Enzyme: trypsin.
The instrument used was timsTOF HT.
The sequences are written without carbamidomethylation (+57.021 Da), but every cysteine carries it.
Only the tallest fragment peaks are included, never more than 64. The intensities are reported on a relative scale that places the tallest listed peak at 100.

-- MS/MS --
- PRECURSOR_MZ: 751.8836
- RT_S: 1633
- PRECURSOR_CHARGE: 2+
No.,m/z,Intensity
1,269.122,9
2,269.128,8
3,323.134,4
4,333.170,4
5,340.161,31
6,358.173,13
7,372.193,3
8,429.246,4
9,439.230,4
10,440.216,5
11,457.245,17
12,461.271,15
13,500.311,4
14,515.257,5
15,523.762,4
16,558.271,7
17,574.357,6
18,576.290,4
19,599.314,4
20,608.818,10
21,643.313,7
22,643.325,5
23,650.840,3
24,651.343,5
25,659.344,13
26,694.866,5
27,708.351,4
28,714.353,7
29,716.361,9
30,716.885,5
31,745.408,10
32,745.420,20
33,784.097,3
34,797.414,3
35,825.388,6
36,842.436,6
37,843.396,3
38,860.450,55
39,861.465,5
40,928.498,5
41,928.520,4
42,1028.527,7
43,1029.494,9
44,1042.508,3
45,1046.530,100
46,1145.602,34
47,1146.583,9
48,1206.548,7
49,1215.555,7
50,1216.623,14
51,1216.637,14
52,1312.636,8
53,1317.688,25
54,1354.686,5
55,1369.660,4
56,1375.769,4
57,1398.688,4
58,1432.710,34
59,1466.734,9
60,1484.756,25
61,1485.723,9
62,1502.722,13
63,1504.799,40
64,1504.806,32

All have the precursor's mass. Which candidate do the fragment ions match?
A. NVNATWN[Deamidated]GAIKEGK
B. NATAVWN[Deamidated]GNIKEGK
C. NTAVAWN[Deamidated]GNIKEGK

B

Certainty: near certain, 99%
Fragment annotation: 269.122 -> b3-H2O | 340.161 -> b4-H2O | 358.173 -> b4 | 429.246 -> a5 | 439.230 -> b5-H2O | 440.216 -> b5-NH3 | 457.245 -> b5 | 461.271 -> y4 | 515.257 -> y9-NH3++ | 523.762 -> y9++ | 574.357 -> y5 | 608.818 -> y11++ | 643.325 -> b6 | 650.840 -> y12-NH3++ | 651.343 -> y12-NH3++ isotope | 659.344 -> y12++ | 694.866 -> y13++ | 745.420 -> y7 | 842.436 -> y8-H2O | 860.450 -> y8 | 1028.527 -> y9-H2O | 1029.494 -> y9-NH3 | 1042.508 -> b10 | 1046.530 -> y9 | 1145.602 -> y10 | 1216.637 -> y11 | 1317.688 -> y12